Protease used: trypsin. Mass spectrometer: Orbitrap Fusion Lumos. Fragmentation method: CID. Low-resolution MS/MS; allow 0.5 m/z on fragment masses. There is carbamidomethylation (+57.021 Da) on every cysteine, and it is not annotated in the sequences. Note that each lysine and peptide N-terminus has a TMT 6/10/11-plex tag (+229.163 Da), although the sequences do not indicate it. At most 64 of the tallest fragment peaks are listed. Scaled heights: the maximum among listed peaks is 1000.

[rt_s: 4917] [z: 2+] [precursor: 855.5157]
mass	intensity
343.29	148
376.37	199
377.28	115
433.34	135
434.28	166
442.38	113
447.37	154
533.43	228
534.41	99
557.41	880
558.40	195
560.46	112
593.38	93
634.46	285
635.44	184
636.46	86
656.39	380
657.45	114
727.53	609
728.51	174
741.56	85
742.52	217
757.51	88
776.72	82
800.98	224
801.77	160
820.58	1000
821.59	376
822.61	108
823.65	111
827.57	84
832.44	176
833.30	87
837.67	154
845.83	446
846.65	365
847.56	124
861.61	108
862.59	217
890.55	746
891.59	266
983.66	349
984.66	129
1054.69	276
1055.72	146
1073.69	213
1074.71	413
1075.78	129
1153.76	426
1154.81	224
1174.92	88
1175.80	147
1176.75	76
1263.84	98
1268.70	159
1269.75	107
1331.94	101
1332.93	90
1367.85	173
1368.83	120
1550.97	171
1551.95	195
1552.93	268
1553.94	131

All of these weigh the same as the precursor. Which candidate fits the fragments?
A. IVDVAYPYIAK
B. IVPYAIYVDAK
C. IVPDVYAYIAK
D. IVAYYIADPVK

Select A (IVDVAYPYIAK). Matched b and y ions: 17 for A, 8 for B, 9 for C and 6 for D.

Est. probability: 99%
Fragment annotation:
| m/z | ion |
|---|---|
| 820.58 | y5 |
| 557.41 | b3 |
| 890.55 | b6 |
| 727.53 | b5 |
| 1153.76 | y8 |
| 656.39 | b4 |
| 821.59 | y5 iso1 |
| 983.66 | y6 |
| 1054.69 | y7 |
| 891.59 | b6 iso1 |
| 1154.81 | y8 iso1 |
| 862.59 | a6 |
| 376.37 | y1 |
| 558.40 | b3 iso1 |
| 728.51 | b5 iso1 |
| 1367.85 | y10 |
| 1268.70 | y9 |
| 447.37 | y2 |
| 343.29 | b1 |
| 1055.72 | y7 iso1 |
| 984.66 | y6 iso1 |
| 1368.83 | y10 iso1 |
| 657.45 | b4 iso1 |
| 442.38 | b2 |
| 560.46 | y3 |
| 1269.75 | y9 iso1 |
| 1263.84 | b9 |